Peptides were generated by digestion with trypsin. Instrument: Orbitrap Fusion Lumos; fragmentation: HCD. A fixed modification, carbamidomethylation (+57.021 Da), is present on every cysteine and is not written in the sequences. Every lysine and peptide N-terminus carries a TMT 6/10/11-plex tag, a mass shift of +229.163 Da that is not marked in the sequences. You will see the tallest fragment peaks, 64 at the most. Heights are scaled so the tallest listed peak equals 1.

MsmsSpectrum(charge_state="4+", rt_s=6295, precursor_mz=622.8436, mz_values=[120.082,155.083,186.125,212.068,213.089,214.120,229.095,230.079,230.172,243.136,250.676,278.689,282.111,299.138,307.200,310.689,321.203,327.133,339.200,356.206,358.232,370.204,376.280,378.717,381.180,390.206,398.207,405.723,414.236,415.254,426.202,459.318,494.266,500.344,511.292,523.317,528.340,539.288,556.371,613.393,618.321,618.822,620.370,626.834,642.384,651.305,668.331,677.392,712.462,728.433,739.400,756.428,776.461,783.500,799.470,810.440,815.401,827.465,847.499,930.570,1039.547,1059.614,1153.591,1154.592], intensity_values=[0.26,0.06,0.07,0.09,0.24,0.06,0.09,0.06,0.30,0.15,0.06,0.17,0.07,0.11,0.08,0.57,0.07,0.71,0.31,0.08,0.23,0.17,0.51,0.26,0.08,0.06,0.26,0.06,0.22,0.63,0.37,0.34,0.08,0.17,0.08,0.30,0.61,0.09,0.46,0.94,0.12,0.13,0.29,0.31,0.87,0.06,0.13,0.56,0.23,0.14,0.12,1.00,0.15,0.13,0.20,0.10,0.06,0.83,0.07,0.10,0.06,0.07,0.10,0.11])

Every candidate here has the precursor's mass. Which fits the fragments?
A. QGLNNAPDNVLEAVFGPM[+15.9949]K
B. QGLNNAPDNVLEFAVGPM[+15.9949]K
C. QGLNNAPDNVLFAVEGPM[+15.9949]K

QGLNNAPDNVLEFAVGPM[+15.9949]K, labeled B. b and y ions matched in the spectrum: 14 for A, 16 for B and 14 for C.

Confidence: 99%
Marked peaks:
y1	376.280
y2	523.317
y3	620.370
y3^2	310.689
y4	677.392
y4^2	339.200
y5	776.461
y6	847.499
b1	358.232
b2	415.254
b3	528.340
b4	642.384
b5	756.428
b6	827.465
b8	1039.547
b9	1153.591
y2-64	459.318
y3-64	556.371
y3-64^2	278.689
y4-64	613.393
y4-64^2	307.200
y5-64	712.462
y6-64	783.500
y7-64	930.570
y8-64	1059.614
b5-17	739.400
b6-17	810.440
a3	500.344
a5	728.433
a6	799.470
int. GP	155.083
int. NV-28	186.125
int. PD	213.089
int. NV	214.120
int. NN	229.095
int. DN	230.079
int. LE	243.136
int. PDN	327.133
int. LEF	390.206
int. PDNV	426.202
int. PDNVL	539.288
int. PDNVLE	668.331
imm F	120.082
whole tag	230.172
b9 M+1	1154.592